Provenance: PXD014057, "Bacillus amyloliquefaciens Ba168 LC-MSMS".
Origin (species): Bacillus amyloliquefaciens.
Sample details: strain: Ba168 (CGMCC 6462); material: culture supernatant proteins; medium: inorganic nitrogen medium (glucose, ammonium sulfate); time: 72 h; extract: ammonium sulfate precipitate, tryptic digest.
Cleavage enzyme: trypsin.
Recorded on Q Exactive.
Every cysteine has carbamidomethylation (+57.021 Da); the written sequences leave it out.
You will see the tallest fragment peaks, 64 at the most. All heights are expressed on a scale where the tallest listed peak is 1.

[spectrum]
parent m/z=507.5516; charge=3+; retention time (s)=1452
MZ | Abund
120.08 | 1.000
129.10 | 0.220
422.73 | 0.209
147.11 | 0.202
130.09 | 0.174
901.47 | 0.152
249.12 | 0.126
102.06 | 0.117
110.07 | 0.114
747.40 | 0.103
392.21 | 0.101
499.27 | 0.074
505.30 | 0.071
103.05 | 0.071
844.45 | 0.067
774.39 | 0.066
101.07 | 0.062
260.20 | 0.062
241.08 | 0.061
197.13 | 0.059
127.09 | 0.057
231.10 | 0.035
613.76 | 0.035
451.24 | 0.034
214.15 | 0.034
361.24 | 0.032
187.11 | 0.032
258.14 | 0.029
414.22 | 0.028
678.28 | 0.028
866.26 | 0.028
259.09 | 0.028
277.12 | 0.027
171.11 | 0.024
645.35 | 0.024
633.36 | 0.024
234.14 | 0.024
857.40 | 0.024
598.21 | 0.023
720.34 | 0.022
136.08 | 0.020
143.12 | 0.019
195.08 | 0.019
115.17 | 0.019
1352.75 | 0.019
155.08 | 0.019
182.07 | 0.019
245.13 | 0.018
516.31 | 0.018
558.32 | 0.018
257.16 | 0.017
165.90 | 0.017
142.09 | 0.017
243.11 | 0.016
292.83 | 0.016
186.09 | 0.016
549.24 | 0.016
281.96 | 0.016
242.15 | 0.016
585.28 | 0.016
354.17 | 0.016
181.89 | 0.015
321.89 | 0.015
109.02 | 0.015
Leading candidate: FEEEEHDEDTIK
Est. probability: 99%
Monoisotopic mass: 1519.6314 Da; Intensity explained: 56%; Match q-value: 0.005; Protein: Polyribonucleotide nucleotidyltransferase (pnp, A0AAP7N8K8); Organism: Bacillus amyloliquefaciens; Order taken from the database: F1-E2, D7-D9
Identified fragments:
- Imm-F, 120.08
- y1-H2O, 129.10
- y1, 147.11
- y1-NH3, 130.09
- a2, 249.12
- Imm-E, 102.06
- Imm-H, 110.07
- y2, 260.20
- int(EE-H2O), 241.08
- int(EE-CO), 231.10
- y10-H2O^2+, 613.76
- y3, 361.24
- y11-H2O^2+, 678.28
- int(EE), 259.09
- b2, 277.12
- y7, 857.40
- y6, 720.34
- y9-H2O^2+, 549.24